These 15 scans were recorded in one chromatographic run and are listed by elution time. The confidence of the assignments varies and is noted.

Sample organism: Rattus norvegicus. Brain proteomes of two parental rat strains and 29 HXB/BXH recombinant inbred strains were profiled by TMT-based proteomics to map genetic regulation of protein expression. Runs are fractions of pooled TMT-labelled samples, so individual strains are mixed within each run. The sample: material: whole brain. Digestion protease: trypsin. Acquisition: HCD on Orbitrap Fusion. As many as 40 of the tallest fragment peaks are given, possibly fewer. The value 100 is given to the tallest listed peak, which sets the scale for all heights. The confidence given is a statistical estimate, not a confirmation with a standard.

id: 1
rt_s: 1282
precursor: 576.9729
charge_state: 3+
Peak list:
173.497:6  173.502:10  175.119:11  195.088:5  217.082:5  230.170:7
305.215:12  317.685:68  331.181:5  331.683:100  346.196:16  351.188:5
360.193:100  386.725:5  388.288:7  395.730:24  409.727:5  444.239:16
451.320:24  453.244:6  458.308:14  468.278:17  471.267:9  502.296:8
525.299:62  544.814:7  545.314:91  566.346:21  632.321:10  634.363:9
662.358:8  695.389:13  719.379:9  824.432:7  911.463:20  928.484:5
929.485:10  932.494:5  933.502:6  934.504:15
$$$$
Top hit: (tmtpro)-YGHGVSEEDK(tmtpro), very strong
PTMs: a TMTpro tag on the N-terminus and a TMTpro tag on K10
Mass error: -0.4 ppm
Cleavages seen: 9 of 9
From protein: Contactin-1 (Cntn1, Q63198)
Residues the ladder does not order: none
Labelled peaks:
mz,ion
451.320,y1
566.346,y2
695.389,y3
824.432,y4
911.463,y5
468.278,b1
525.299,b2
662.358,b3
331.683,b3++
719.379,b4
360.193,b4++
409.727,b5++
453.244,b6++
351.188,b4-H2O++
444.239,b6-H2O++
634.363,a3
195.088,int. GH
217.082,int. SE
305.215,intact tag

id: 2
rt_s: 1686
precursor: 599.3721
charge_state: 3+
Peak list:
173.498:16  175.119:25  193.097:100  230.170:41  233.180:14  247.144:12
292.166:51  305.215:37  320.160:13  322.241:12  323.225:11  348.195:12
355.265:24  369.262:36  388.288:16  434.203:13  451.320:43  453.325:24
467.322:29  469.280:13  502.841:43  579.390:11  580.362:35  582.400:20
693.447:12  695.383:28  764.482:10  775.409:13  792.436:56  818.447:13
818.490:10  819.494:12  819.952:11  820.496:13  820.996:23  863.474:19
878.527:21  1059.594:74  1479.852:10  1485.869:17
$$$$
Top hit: (tmtpro)-K(tmtpro)PVAPPPSPAAR, strong
PTMs: a TMTpro tag on the N-terminus and a TMTpro tag on K1
Mass error: -1.1 ppm
Cleavages seen: 5 of 11
Residues the ladder does not order: P2-V3, P6-A11
Labelled peaks:
mz,ion
175.119,y1
695.383,y7
348.195,y7++
792.436,y8
863.474,y9
1059.594,y11
369.262,b1++
467.322,b3++
502.841,b4++
775.409,y8-NH3
292.166,int. PPP
305.215,intact tag

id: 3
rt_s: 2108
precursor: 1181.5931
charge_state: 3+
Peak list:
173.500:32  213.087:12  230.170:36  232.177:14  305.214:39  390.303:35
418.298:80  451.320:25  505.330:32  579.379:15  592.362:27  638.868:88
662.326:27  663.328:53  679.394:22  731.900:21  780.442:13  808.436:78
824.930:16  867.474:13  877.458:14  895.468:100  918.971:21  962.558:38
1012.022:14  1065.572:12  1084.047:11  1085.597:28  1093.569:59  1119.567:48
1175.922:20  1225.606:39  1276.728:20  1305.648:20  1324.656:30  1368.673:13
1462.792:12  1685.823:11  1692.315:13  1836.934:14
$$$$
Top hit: (tmtpro)-LSSSESPTPDAGSSVTSGEADASRPGTQQK(tmtpro), very strong
PTMs: a TMTpro tag on the N-terminus and a TMTpro tag on K30
Mass error: -1.5 ppm
Cleavages seen: 17 of 29
Residues the ladder does not order: P7-T8, P9-D10, G12-S13, S14-V15, T16-S17, G18-E19, A20-D21, A22-R24, P25-Q28
Labelled peaks:
mz,ion
451.320,y1
579.379,y2
962.558,y6
1276.728,y9
638.868,y9++
1462.792,y11
731.900,y11++
824.930,y13++
1836.934,y15
918.971,y15++
1012.022,y17++
1084.047,y19++
1119.567,y20++
1225.606,y22++
1324.656,y24++
418.298,b1
505.330,b2
592.362,b3
679.394,b4
808.436,b5
895.468,b6
1093.569,b8
1305.648,b10
877.458,b6-H2O
390.303,a1
780.442,a5
867.474,a6
1065.572,a8
1175.922,prec-NH3+++
213.087,int. PD
305.214,intact tag

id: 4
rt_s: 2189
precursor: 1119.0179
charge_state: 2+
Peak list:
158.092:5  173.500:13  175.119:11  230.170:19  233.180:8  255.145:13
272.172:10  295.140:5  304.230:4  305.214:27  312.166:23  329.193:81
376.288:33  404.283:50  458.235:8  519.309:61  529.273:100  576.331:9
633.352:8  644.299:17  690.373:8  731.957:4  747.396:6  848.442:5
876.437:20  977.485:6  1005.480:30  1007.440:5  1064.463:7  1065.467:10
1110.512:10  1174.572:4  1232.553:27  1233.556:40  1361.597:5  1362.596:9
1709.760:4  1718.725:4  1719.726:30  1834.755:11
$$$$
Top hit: (tmtpro)-VDGGGGEEPAGSFEDAEGPR, very strong
PTMs: a TMTpro tag on the N-terminus
Mass error: +0.3 ppm
Cleavages seen: 16 of 19
From protein: Potassium/sodium hyperpolarization-activated cyclic nucleotide-gated channel 1 (Hcn1, Q9JKB0)
Residues the ladder does not order: P9-A10, S12-E14
Labelled peaks:
mz,ion
175.119,y1
272.172,y2
329.193,y3
458.235,y4
529.273,y5
644.299,y6
1007.440,y9
1064.463,y10
1232.553,y12
1361.597,y13
1718.725,y18
404.283,b1
519.309,b2
576.331,b3
633.352,b4
690.373,b5
747.396,b6
876.437,b7
1005.480,b8
158.092,y1-NH3
255.145,y2-NH3
312.166,y3-NH3
376.288,a1
848.442,a7
977.485,a8
1110.512,prec-NH3++
305.214,intact tag
1065.467,y10 isotope
1233.556,y12 isotope

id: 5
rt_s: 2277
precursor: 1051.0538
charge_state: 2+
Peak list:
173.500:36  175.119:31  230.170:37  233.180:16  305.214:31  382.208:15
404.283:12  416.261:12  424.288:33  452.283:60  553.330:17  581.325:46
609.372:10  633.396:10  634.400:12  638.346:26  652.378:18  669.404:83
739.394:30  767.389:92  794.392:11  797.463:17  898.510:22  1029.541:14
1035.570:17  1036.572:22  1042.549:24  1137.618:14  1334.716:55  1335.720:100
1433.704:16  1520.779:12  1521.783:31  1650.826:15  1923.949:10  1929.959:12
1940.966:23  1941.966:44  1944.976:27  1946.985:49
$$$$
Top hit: (tmtpro)-FEGEPTTHTQPGVQLR, very strong
PTMs: a TMTpro tag on the N-terminus
Mass error: +0.3 ppm
Cleavages seen: 10 of 15
Residues the ladder does not order: P5-T7, P11-V13, Q14-L15
Labelled peaks:
mz,ion
175.119,y1
416.261,y3
669.404,y6
797.463,y7
898.510,y8
1035.570,y9
1334.716,y12
1520.779,y14
452.283,b1
581.325,b2
638.346,b3
767.389,b4
652.378,y6-NH3
424.288,a1
553.330,a2
739.394,a4
1042.549,prec-NH3++
382.208,int. QPGV
305.214,intact tag
1036.572,y9 isotope

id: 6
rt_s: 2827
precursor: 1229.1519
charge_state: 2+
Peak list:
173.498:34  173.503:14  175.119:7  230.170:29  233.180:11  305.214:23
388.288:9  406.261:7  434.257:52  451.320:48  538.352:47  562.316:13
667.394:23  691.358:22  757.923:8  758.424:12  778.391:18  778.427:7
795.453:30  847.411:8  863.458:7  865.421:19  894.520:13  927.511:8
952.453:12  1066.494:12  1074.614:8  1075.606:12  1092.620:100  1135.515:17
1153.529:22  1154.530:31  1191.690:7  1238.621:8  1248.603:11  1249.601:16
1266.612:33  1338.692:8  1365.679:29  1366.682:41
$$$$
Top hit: (tmtpro)-EQESSSGGSLVPTVQESK(tmtpro), very strong
PTMs: a TMTpro tag on the N-terminus and a TMTpro tag on K18
Mass error: +0.0 ppm
Cleavages seen: 15 of 17
From protein: Protein disulfide-isomerase TMX3 (Tmx3, M0R402)
Residues the ladder does not order: P12-T13
Labelled peaks:
mz,ion
451.320,y1
538.352,y2
667.394,y3
795.453,y4
894.520,y5
1092.620,y7
1191.690,y8
434.257,b1
562.316,b2
691.358,b3
778.391,b4
865.421,b5
952.453,b6
1066.494,b8
1153.529,b9
1266.612,b10
1365.679,b11
778.427,y4-NH3
1074.614,y7-H2O
847.411,b5-H2O
1135.515,b9-H2O
1248.603,b10-H2O
406.261,a1
1238.621,a10
305.214,intact tag
1154.530,b9 isotope
1249.601,b10-H2O isotope
1366.682,b11 isotope

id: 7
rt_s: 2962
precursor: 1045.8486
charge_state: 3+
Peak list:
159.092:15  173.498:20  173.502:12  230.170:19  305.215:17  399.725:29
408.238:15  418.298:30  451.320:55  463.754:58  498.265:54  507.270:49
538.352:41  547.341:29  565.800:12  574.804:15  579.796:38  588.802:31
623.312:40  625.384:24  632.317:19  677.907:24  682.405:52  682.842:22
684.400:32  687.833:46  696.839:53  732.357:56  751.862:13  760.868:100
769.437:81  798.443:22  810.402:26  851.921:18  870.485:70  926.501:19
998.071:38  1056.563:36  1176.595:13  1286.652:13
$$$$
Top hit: (tmtpro)-IEHNQSYSEAGVTETEWTSGSSK(tmtpro), very strong
PTMs: a TMTpro tag on the N-terminus and a TMTpro tag on K23
Mass error: -1.6 ppm
Cleavages seen: 20 of 22
From protein: Lamina-associated polypeptide 2, isoform beta (Tmpo, Q62733)
Residues the ladder does not order: T13-E14, T15-E16
Labelled peaks:
mz,ion
451.320,y1
538.352,y2
625.384,y3
682.405,y4
769.437,y5
870.485,y6
1056.563,y7
1286.652,y9
418.298,b1
547.341,b2
684.400,b3
798.443,b4
399.725,b4++
926.501,b5
463.754,b5++
507.270,b6++
1176.595,b7
588.802,b7++
632.317,b8++
696.839,b9++
732.357,b10++
760.868,b11++
810.402,b12++
498.265,b6-H2O++
579.796,b7-H2O++
623.312,b8-H2O++
687.833,b9-H2O++
751.862,b11-H2O++
851.921,b13-H2O++
159.092,imm. W
305.215,intact tag

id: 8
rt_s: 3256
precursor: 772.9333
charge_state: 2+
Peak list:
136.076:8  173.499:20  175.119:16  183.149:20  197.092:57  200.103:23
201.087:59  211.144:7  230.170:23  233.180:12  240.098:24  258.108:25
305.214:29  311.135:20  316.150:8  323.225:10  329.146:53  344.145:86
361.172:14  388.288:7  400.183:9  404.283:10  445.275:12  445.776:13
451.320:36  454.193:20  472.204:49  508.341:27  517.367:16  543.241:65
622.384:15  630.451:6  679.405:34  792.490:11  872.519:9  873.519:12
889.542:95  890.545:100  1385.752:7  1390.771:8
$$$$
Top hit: (ac)-TAEQALPLGNGK(tmtpro), very strong
PTMs: acetylation on the N-terminus and a TMTpro tag on K12
Mass error: -0.7 ppm
Cleavages seen: 9 of 11
From protein: Sodium- and chloride-dependent GABA transporter 3 (Slc6a11, P31647)
Residues the ladder does not order: T1-E3
Labelled peaks:
mz,ion
451.320,y1
508.341,y2
622.384,y3
679.405,y4
792.490,y5
889.542,y6
445.275,y6++
344.145,b3
472.204,b4
543.241,b5
872.519,y6-NH3
197.092,b2-H2O
454.193,b4-H2O
316.150,a3
183.149,int. LP-CO
200.103,int. QA
201.087,int. AE
211.144,int. LP
240.098,int. EQ-H2O
258.108,int. EQ
311.135,int. AEQ-H2O
329.146,int. AEQ
400.183,int. AEQA
305.214,intact tag
445.776,y6++ isotope
890.545,y6 isotope

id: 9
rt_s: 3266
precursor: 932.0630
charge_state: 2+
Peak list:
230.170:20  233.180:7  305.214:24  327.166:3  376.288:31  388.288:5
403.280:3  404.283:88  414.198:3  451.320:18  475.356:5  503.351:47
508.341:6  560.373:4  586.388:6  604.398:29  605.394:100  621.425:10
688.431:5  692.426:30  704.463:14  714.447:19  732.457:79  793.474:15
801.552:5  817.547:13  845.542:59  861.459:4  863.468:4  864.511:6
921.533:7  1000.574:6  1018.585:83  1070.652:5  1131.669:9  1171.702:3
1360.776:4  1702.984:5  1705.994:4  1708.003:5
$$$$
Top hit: (tmtpro)-VVTQLPGATSPGK(tmtpro), very strong
PTMs: a TMTpro tag on the N-terminus and a TMTpro tag on K13
Mass error: -0.4 ppm
Cleavages seen: 12 of 12
From protein: G protein-regulated inducer of neurite outgrowth 1 (Gprin1, A0A8I6AJM0)
Residues the ladder does not order: none
Labelled peaks:
mz,ion
451.320,y1
508.341,y2
605.394,y3
692.426,y4
793.474,y5
864.511,y6
921.533,y7
1018.585,y8
1131.669,y9
1360.776,y11
404.283,b1
503.351,b2
604.398,b3
732.457,b4
845.542,b5
1070.652,b8
1171.702,b9
1000.574,y8-H2O
586.388,b3-H2O
714.447,b4-H2O
376.288,a1
475.356,a2
704.463,a4
817.547,a5
327.166,int. PGAT
414.198,int. PGATS
305.214,intact tag

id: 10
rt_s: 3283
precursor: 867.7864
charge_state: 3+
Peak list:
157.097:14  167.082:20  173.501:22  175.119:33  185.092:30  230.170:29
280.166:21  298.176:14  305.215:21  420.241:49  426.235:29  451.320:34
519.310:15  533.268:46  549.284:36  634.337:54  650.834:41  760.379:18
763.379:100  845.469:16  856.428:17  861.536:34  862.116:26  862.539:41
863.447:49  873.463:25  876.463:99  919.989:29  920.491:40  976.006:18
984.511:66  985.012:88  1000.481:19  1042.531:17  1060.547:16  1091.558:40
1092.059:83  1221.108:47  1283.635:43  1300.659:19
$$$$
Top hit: (tmtpro)-DVDELPSLQPSVGSPSRPSSSR, strong
PTMs: a TMTpro tag on the N-terminus
Mass error: +0.3 ppm
Cleavages seen: 9 of 21
Residues the ladder does not order: P6-S7, L8-Q9, P10-R17, P18-S21
Labelled peaks:
mz,ion
175.119,y1
533.268,y5
1300.659,y13
650.834,y13++
863.447,y17++
919.989,y18++
984.511,y19++
1091.558,y21++
420.241,b1
519.310,b2
634.337,b3
763.379,b4
876.463,b5
1060.547,b7
856.428,y8-NH3
1000.481,y10-NH3
1283.635,y13-NH3
976.006,y19-NH3++
1042.531,b7-H2O
862.116,prec-NH3+++
157.097,int. VG
167.082,int. PS-H2O
185.092,int. PS
280.166,int. LPS-H2O
298.176,int. LPS
426.235,int. PSLQ
305.215,intact tag
920.491,y18++ isotope
985.012,y19++ isotope
1092.059,y21++ isotope

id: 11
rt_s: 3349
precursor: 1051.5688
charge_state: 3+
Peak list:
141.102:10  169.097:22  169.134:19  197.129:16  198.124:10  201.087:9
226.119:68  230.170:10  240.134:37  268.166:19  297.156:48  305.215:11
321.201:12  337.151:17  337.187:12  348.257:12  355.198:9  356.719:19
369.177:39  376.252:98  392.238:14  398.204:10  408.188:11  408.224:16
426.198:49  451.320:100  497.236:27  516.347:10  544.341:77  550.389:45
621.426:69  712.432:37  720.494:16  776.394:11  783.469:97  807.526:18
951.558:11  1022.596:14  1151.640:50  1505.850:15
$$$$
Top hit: (tmtpro)-APAPAAPAAEPQAEAPVASSEQSVAVK(tmtpro), very strong
PTMs: a TMTpro tag on the N-terminus and a TMTpro tag on K27
Mass error: -5.2 ppm
Cleavages seen: 13 of 26
From protein: Brain acid soluble protein 1 (Basp1, Q05175)
Residues the ladder does not order: P2-A3, P4-A5, P7-A8, P11-A15, P16-Q22
Labelled peaks:
mz,ion
451.320,y1
550.389,y2
621.426,y3
720.494,y4
807.526,y5
1505.850,y12
376.252,b1
544.341,b3
712.432,b5
783.469,b6
951.558,b8
1022.596,b9
1151.640,b10
348.257,a1
516.347,a3
141.102,int. PA-CO
169.097,int. PA
169.134,int. PV-CO
197.129,int. PV
198.124,int. PQ-CO
201.087,int. AE
226.119,int. PQ
240.134,int. APA
268.166,int. APV
297.156,int. PQA
337.187,int. PAPA
355.198,int. PVAS
369.177,int. PAAE
408.224,int. PAPAA
426.198,int. AEPQ
497.236,int. PQAEA
305.215,intact tag

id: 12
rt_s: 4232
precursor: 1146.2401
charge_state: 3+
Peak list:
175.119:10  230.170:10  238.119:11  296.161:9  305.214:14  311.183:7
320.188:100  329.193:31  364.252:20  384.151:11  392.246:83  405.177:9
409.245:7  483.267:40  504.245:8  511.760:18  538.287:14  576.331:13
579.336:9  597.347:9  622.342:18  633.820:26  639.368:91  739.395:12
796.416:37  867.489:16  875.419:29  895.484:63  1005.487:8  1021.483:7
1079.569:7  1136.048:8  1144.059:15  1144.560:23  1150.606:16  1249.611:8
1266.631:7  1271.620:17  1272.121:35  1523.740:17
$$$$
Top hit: (tmtpro)-SPSYGVPSAPPTLEGPAEEPFPGGGDGPRPGR, strong
PTMs: a TMTpro tag on the N-terminus
Mass error: -1.0 ppm
Cleavages seen: 13 of 31
Residues the ladder does not order: P2-S3, P7-S8, P10-E14, G15-E19, P20-F21, P22-D26, G27-R29, P30-G31
Labelled peaks:
mz,ion
175.119,y1
329.193,y3
639.368,y6
320.188,y6++
511.760,y11++
1266.631,y13
633.820,y13++
875.419,y18++
1144.059,y23++
1271.620,y26++
392.246,b1
576.331,b3
739.395,b4
796.416,b5
895.484,b6
1079.569,b8
1150.606,b9
311.183,y3-H2O
622.342,y6-NH3
1005.487,y11-NH3
1249.611,y13-NH3
364.252,a1
867.489,a6
296.161,int. PPT
384.151,int. PGGGD
405.177,int. PSYG
409.245,int. PPTL
504.245,int. PSYGV
538.287,int. PPTLE
305.214,intact tag
1144.560,y23++ isotope
1272.121,y26++ isotope

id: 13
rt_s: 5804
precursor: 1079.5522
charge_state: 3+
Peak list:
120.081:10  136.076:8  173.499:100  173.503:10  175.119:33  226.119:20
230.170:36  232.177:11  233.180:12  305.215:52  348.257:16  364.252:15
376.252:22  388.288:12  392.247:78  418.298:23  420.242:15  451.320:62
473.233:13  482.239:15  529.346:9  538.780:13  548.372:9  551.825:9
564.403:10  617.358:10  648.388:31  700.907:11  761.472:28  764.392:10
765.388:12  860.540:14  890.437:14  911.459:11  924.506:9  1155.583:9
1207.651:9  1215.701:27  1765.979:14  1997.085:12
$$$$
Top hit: (tmtpro)-ITEIVNQLNALSSLDEDHDDC(cam)VK(tmtpro), weak
Labelled peaks:
mz,ion
451.320,y1
418.298,b1
648.388,b3
761.472,b4
860.540,b5
305.215,intact tag

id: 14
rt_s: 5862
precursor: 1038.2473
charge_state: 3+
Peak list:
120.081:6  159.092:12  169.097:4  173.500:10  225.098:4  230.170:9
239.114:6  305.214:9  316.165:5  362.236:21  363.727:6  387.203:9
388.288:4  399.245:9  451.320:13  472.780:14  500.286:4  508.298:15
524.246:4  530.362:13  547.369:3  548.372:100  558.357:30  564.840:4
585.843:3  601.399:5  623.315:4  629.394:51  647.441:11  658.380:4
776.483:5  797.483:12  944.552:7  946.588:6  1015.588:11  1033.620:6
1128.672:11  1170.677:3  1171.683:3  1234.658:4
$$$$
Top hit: (tmtpro)-GPVAPAFALWDGELLTHSGLEVPK(tmtpro), very strong
PTMs: a TMTpro tag on the N-terminus and a TMTpro tag on K24
Mass error: -1.7 ppm
Cleavages seen: 14 of 23
From protein: SPRY domain-containing protein 4 (Spryd4, Q4FZT8)
Residues the ladder does not order: P2-V3, P5-A6, W10-T16, G19-L20
Labelled peaks:
mz,ion
451.320,y1
548.372,y2
647.441,y3
776.483,y4
946.588,y6
1033.620,y7
1170.677,y8
585.843,y8++
362.236,b1
558.357,b3
629.394,b4
797.483,b6
944.552,b7
1015.588,b8
1128.672,b9
530.362,a3
601.399,a4
169.097,int. AP
225.098,int. HS
239.114,int. TH
316.165,int. PAF
387.203,int. APAF
500.286,int. PAFAL
120.081,imm. F
159.092,imm. W
305.214,intact tag
1171.683,y8 isotope

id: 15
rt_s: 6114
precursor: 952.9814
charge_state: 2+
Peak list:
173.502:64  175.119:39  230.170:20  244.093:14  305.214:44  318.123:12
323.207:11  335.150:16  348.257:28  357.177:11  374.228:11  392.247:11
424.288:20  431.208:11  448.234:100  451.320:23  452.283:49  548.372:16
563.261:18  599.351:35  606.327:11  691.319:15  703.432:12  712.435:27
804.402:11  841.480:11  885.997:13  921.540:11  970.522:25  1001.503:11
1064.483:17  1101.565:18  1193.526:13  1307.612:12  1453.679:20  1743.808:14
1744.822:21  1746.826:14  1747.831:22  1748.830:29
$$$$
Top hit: (tmtpro)-FFIEEMIQDLC(cam)R, very strong
PTMs: a TMTpro tag on the N-terminus and carbamidomethylation on C11
Mass error: -0.8 ppm
Cleavages seen: 11 of 11
From protein: UDP-glucose 4-epimerase (Gale, P18645)
Residues the ladder does not order: none
Labelled peaks:
mz,ion
175.119,y1
335.150,y2
448.234,y3
563.261,y4
691.319,y5
804.402,y6
1064.483,y8
1193.526,y9
1453.679,y11
452.283,b1
599.351,b2
712.435,b3
841.480,b4
970.522,b5
1101.565,b6
318.123,y2-NH3
431.208,y3-NH3
424.288,a1
244.093,int. QD
357.177,int. IQD
305.214,intact tag